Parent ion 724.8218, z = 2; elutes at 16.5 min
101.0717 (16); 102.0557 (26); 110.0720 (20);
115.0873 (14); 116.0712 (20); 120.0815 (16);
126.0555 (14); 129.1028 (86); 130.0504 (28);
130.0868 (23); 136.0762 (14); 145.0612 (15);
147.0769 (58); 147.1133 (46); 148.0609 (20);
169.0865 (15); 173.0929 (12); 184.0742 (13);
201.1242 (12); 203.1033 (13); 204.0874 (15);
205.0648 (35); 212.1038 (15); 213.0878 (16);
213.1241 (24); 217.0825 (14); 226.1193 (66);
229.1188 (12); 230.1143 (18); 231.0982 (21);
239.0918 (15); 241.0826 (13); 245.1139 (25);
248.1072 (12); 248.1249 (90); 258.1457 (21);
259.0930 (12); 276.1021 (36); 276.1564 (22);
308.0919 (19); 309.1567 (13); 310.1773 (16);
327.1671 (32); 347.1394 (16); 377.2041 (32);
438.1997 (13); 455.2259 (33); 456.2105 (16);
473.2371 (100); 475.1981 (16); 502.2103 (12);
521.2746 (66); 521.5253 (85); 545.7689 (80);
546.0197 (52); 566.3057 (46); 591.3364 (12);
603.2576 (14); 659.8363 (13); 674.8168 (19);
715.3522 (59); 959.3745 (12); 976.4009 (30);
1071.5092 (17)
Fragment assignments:
y1: 147.0769
y2: 248.1249
y4: 473.2371
b2: 205.0648
b3: 276.1021
b4: 347.1394
b5: 475.1981
b7: 603.2576
b10: 976.4009
y1-NH3: 130.0504
y2-H2O: 230.1143
y2-NH3: 231.0982
y4-H2O: 455.2259
y4-NH3: 456.2105
b3-CH4SO: 212.1038
b10-NH3: 959.3745
a3: 248.1072
internal-PQT-H2O: 309.1567
internal-PQT: 327.1671
immonium Q: 101.0717
Peptide matches: {"M[+15.9949]GAAQGAMNQPQTQ": 0.99}
Modified residues: oxidation on M1 | Calculated mass: 1447.6184 Da | Precursor mass error: +7.3 ppm | Bonds covered: 8 of 13 | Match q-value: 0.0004 | Protein match: Secretory carrier-associated membrane protein 5 (Scamp5, Q9JKD3) | Organism: Mus musculus | Observed mass: 1447.629 Da

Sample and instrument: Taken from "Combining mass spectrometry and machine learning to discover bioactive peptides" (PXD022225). The sample comes from Mus musculus. Peptidome map of seven metabolically active mouse tissues (liver, muscle, ileum, brain, pancreas, epididymal and subcutaneous fat) from four diabetes-research mouse groups: leptin receptor-deficient db/db versus db/+ on C57BL/KS, and C57BL/6J on low-fat versus high-fat diet, with 12 animals per group. The data were used to train a machine learning model that ranks candidate bioactive peptides, some of which were then tested for function. Protease digestion: not performed. Method used for fragmentation: HCD.